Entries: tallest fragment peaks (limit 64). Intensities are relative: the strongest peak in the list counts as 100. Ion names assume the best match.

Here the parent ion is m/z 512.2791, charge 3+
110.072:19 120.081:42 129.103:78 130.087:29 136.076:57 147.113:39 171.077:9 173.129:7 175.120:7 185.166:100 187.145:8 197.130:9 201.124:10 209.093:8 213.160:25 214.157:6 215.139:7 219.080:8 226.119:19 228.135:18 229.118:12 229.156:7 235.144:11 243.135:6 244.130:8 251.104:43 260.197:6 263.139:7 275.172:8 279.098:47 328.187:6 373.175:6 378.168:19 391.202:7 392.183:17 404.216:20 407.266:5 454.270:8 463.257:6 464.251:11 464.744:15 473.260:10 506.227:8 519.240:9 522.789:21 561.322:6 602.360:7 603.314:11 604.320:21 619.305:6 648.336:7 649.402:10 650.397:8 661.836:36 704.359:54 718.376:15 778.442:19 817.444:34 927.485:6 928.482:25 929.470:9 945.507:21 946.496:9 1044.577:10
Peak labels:
mz,ion
129.103,y1-18
130.087,y1-17
136.076,imm Y
147.113,y1
185.166,a2
201.124,y2-17
213.160,b2
228.135,int(VQ)
229.118,int(LD)
235.144,int(YV-28)
244.130,int(KD)
251.104,int(DY-28)
263.139,int(YV)
275.172,y3
279.098,int(DY)
328.187,b3
373.175,int(KDE)
378.168,int(DYV)
391.202,int(YVQ)
392.183,int(LDY)
404.216,y4
464.251,y9-18^2
464.744,y9-17^2
473.260,y9^2
506.227,int(DYVQ)
519.240,y5
522.789,y10^2
604.320,y11^2
661.836,y12^2
704.359,y7
718.376,b6
817.444,y8
927.485,y9-18
928.482,y9-17
945.507,y9
1044.577,y10
Leading candidate: VLDYVQIGKDEGAK
How sure: 0.99
Close rivals: -
PTMs: none; Chemical formula: C68H111N17O23; Calculated mass: 1533.8039 Da; Share of listed intensity explained: 76%; From protein: Aldehyde dehydrogenase domain-containing protein (NEMVEDRAFT_v1g192075, A7SPJ4); Location: 311-324; Species: Nematostella vectensis; Precursor neutral mass: 1533.815 Da; Residues whose order the peaks leave open: V1-L2, G8-K9, G12-A13

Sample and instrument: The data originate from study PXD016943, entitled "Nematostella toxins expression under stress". The specimen is from Nematostella vectensis. Conditions of this sample: material: whole polyps (3 females pooled); strain: North Carolina population; treatment: control (20 °C, normal conditions). Peptides were generated by digestion with trypsin. Mass spectrometer: Q Exactive. Fragmentation method: HCD.